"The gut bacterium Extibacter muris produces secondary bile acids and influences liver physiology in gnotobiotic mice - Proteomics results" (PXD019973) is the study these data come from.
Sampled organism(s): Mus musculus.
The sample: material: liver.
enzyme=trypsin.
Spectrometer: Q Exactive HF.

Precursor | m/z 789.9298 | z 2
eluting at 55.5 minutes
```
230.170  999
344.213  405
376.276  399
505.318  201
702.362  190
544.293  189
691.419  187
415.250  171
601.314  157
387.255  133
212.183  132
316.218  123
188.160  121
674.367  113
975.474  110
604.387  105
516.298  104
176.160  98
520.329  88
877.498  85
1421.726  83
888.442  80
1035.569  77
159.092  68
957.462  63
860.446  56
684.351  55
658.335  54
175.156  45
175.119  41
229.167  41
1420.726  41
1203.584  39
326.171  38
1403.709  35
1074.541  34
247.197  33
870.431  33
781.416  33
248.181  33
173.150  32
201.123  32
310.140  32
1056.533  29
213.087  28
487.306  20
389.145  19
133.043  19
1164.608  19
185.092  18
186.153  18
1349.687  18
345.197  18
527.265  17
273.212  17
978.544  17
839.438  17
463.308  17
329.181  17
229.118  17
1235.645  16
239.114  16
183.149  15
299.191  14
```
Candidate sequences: {"[+229.1629]-NAEGTWSVEK[+229.1629]": 0.99}
Modified residues: a TMT 6/10/11-plex tag on the N-terminus and a TMT 6/10/11-plex tag on K10 | Calculated monoisotopic mass: 1577.8455 Da | Precursor mass error: -0.3 ppm | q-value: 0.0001 | Protein: Methanethiol oxidase (Selenbp1, P17563) | Position in protein: 280-289 | Species: Mus musculus | Observed mass: 1577.845 Da
Annotated peaks:
W immonium 159.092
int VE-CO 201.123
int VE 229.118
intact tag 230.170
a1 316.218
b1 344.213
y1 376.276
a2 387.255
b2 415.250
y2-H2O 487.306
y2 505.318
a3 516.298
b3-NH3 527.265
b3 544.293
b4 601.314
y3 604.387
a5 674.367
b5-H2O 684.351
y4 691.419
b5 702.362
prec-NH3^2 781.416
a6 860.446
b6-H2O 870.431
y5 877.498
b6 888.442
b7-H2O 957.462
b7 975.474
y6 978.544
y7 1035.569
b8-H2O 1056.533
b8 1074.541
y8 1164.608
b9 1203.584
y9 1235.645